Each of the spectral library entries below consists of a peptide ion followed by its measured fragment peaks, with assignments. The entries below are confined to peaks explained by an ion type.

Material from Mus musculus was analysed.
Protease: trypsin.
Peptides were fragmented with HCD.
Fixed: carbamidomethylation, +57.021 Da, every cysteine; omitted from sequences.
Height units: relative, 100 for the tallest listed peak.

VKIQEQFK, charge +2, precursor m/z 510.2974
101.071 4 Imm-Q
101.108 1 Imm-K
120.081 5 Imm-F
129.102 100 y1-H2O
130.087 5 y1-NH3
147.113 9 y1
211.144 2 b2-NH3
228.171 10 b2
242.150 4 int(IQ)
258.109 2 int(QE)
294.182 5 y2
323.245 1 b3-H2O
341.256 4 b3
371.193 2 int(IQE)
386.168 2 int(QEQ)
404.230 2 y3-H2O
405.214 3 y3-NH3
422.241 4 y3
452.252 5 y7-NH3^2
460.765 18 y7^2
499.252 2 int(IQEQ)
533.237 2 int(QEQF)
533.273 3 y4-H2O
551.284 8 y4
661.332 4 y5-H2O
662.315 7 y5-NH3
679.343 15 y5
774.417 1 y6-H2O
792.427 48 y6
920.522 6 y7
Posterior probability: 99%

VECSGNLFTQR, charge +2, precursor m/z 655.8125
102.055 11 Imm-E
133.043 49 Imm-C(cam)
175.119 19 y1
201.124 68 a2
220.075 8 int(CS-CO)
229.119 42 b2
230.060 2 int(CS-H2O)
248.070 8 int(CS)
259.104 3 int(SGN)
262.086 2 int(EC-CO)
272.070 5 int(EC-H2O)
286.151 3 y2-NH3
287.081 3 int(CSG-H2O)
290.081 6 int(EC)
303.178 11 y2
305.092 4 int(CSG)
361.155 2 a3
372.188 3 int(SGNL)
387.199 5 y3-NH3
389.149 9 b3
404.226 33 y3
419.135 5 int(CSGN)
515.192 3 b5-H2O
532.752 4 y9-H2O^2
533.246 3 y9-NH3^2
534.266 3 y4-NH3
541.757 5 y9^2
551.294 47 y4
664.378 25 y5
761.394 3 y6-NH3
778.422 19 y6
818.417 5 y7-NH3
835.443 57 y7
904.464 4 y8-H2O
905.451 7 y8-NH3
922.475 83 y8
1064.493 3 y9-H2O
1065.482 7 y9-NH3
1082.506 100 y9
1193.537 6 y10-H2O
1211.548 14 y10
Posterior probability: 99%